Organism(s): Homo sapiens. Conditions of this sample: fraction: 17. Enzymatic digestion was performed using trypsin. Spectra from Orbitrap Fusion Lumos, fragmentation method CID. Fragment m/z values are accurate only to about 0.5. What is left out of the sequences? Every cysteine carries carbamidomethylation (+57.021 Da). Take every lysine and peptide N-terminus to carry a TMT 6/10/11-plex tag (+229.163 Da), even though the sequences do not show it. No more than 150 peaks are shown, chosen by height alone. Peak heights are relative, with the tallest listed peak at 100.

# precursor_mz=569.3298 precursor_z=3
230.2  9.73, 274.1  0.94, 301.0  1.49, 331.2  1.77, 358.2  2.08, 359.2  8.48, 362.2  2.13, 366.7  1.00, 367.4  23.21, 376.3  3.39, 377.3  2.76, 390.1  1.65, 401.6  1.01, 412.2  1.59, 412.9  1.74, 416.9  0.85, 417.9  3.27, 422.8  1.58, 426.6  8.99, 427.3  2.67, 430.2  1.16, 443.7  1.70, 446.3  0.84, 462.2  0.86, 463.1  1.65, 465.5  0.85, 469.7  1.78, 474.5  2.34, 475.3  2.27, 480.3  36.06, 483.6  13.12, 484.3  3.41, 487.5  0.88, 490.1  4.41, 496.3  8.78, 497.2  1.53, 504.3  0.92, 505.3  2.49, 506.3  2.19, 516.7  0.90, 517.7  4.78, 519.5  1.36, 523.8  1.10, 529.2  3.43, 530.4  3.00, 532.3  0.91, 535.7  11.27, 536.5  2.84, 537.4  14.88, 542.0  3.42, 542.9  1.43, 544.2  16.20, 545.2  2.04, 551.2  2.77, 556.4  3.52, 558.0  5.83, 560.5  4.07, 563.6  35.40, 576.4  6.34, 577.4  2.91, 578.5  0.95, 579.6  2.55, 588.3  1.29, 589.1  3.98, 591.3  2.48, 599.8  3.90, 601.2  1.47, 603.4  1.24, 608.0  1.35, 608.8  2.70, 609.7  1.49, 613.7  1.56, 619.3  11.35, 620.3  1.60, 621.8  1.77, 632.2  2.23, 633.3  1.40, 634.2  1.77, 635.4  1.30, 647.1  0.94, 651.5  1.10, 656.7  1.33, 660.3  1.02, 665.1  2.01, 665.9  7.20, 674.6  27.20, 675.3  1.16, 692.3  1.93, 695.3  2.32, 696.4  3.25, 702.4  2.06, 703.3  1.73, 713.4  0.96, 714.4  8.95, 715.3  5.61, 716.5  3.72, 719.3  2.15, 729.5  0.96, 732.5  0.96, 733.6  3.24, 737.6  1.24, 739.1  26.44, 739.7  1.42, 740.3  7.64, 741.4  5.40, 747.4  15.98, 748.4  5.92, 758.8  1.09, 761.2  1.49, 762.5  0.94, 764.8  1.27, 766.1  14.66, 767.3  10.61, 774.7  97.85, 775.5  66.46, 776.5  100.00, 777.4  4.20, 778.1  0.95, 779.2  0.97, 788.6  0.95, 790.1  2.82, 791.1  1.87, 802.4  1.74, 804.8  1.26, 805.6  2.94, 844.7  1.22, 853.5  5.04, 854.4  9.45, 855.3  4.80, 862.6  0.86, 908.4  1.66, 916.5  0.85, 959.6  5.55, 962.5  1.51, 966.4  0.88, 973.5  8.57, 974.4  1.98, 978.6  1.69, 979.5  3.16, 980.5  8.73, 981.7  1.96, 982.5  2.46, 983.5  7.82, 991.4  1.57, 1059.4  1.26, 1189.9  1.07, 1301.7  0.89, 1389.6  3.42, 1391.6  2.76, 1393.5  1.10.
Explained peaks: 376.3 [y1] | 733.6 [y2] | 367.4 [y2++] | 959.6 [y4] | 480.3 [y4++] | 544.2 [y5++] | 608.8 [y6++] | 674.6 [y7++] | 359.2 [b1] | 619.3 [b3] | 747.4 [b4] | 973.5 [b6] | 591.3 [a3] | 535.7 [y5-H2O++ or y5-NH3++] | 563.6 [precursor-H2O+++] | 620.3 [b3 isotope] | 748.4 [b4 isotope] | 974.4 [b6 isotope]
First choice: EMEQPEKK, probability 99%
Modifications: only the fixed ones
Bond coverage: 6 of 7
Source protein: Beta/gamma crystallin domain-containing protein 1 (CRYBG1, Q9Y4K1)
Location: 725-732
Measured neutral mass: 1704.968 Da